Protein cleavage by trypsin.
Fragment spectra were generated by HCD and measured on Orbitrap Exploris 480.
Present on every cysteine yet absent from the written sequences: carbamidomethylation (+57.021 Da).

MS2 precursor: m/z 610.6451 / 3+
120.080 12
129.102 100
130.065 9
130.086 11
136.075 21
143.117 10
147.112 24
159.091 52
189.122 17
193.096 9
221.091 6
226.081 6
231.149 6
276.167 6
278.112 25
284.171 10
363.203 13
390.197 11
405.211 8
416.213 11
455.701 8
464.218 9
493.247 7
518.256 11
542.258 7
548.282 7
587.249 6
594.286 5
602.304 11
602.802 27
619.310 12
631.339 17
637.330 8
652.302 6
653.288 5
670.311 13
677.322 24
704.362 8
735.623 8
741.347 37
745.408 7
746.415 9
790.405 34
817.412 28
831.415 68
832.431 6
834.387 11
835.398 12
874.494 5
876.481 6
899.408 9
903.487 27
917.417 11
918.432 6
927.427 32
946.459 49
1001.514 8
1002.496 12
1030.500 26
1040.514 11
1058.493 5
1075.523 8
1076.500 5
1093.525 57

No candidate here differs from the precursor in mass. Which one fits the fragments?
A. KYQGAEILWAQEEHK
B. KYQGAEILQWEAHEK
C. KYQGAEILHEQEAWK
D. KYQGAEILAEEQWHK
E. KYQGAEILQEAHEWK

KYQGAEILWAQEEHK, labeled A.

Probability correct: 99%
Explained peaks: 129.10: y1-H2O; 159.09: W immonium; 741.35: y6; 790.41: b7; 927.43: y7; 903.49: b8; 677.32: b6; 147.11: y1; 136.08: Y immonium; 670.31: y5; 130.09: y1-NH3; 1040.51: y8; 284.17: y2; 464.22: y7++; 455.70: y7-NH3++; 548.28: b5; 542.26: y4; 652.30: y5-H2O; 653.29: y5-NH3